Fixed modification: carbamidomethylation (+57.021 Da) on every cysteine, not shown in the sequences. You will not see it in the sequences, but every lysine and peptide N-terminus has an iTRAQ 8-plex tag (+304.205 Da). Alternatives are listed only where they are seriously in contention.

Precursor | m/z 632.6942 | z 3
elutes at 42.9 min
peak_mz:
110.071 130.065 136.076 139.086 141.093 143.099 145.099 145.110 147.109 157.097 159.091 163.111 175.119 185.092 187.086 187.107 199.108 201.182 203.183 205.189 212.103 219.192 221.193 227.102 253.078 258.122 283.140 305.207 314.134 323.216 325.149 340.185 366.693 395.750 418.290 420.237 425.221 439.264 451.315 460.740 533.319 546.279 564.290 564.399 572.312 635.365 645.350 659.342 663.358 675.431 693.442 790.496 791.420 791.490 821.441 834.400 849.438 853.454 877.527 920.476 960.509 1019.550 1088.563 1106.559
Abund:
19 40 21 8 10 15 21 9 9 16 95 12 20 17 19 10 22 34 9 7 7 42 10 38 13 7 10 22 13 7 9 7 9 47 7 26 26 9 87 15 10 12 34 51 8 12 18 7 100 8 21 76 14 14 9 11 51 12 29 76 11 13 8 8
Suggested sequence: DGSVWAVSPELK - 99%
Mass error: -0.3 ppm
Matched intensity: 63%
Specificity: one end was not made by the enzyme
Order not fixed by the main ion series: G2-S3
Annotation:
y1 +K: 451.315
y2 +L: 564.399
y3 +E: 693.442
y4 +P: 790.496
y4²⁺: 395.750
y5 +S: 877.527
y5²⁺: 439.264
b1 +D: 420.237
b3 +GS: 564.290
b4 +V: 663.358
b5 +W: 849.438
b6 +A: 920.476
b7 +V: 1019.550
y3-H2O: 675.431
b3-H2O: 546.279
b4-H2O: 645.350
b8-H2O: 1088.563
a4: 635.365
a5: 821.441
int SP-CO: 157.097
int SP: 185.092
int SV: 187.107
int PE-CO: 199.108
int PE: 227.102
int WA: 258.122
int SPE: 314.134
int PEL: 340.185
immonium W: 159.091

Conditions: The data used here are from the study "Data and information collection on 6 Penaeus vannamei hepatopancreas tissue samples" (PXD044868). Sampled organism(s): Penaeus vannamei. Recorded for this sample: material: hepatopancreas; treatment: white spot syndrome virus infection; time: 12 h post infection. The digesting enzyme was trypsin. Acquisition instrument: Q Exactive HF.